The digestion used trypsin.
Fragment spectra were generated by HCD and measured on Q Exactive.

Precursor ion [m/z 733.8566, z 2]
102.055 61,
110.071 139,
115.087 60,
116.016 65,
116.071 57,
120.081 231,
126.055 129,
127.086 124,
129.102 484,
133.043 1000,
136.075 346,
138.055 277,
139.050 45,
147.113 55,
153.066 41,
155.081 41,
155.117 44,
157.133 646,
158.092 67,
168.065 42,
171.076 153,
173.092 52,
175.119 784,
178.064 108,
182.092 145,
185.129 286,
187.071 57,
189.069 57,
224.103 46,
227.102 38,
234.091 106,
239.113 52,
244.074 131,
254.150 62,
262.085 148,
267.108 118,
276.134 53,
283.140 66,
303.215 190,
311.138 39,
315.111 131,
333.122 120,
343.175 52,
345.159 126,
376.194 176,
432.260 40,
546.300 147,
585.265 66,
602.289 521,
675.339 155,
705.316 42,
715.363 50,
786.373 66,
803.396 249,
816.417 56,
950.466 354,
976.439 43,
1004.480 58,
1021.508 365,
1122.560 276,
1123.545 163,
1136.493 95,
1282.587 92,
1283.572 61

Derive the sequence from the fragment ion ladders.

Charge 2+ and m/z 733.8566 put the neutral mass of the precursor at 1465.699 Da.

y ladder (C-terminus first), start = water + proton (19.018):
y1 175.119: +156.101 = R
y2 303.215: +128.096 = K
y3 432.260: +129.045 = E
y4 546.300: +114.040 = N
y5 675.339: +129.039 = E
y6 803.396: +128.057 = Q
y7 950.466: +147.070 = F
y8 1021.508: +71.042 = A
y9 1122.560: +101.052 = T
y10 1282.587: +160.027 = C(+57.02)
What remains between the final y ion and the whole peptide (MH+)? 184.12 = a gap (could be A + L/I, in either order)

Stepping through the b ions from the N-terminus, beginning from a proton (1.007):
b2 185.129: +184.122 = a gap (could be A + L/I, in either order)
b3 345.159: +160.030 = C(+57.02)

Result: [184.122]C(+57.02)TAFQENEKR, incomplete where a mass is shown.

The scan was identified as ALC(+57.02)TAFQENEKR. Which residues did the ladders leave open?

The gap of 184.122 is AL, calculated 184.121.
Peptide mass: 1465.698 Da (calculated).

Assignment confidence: 99%
Assigned peaks: immonium C(cam) = 133.04, y1 = 175.12, a2 = 157.13, y8 = 1021.51, y7 = 950.47, b2 = 185.13, y9 = 1122.56, y6 = 803.40, immonium F = 120.08, y2 = 303.22, y5 = 675.34, C(+57.02)T internal = 262.09, y4 = 546.30, C(+57.02)TA-H2O internal = 315.11, C(+57.02)T-H2O internal = 244.07, b3 = 345.16, C(+57.02)TA internal = 333.12, C(+57.02)T-CO internal = 234.09, y10 = 1282.59, y1-NH3 = 158.09, y6-NH3 = 786.37, immonium E = 102.06, y8-NH3 = 1004.48, FQ internal = 276.13, TA internal = 173.09, TA-H2O internal = 155.08, y3 = 432.26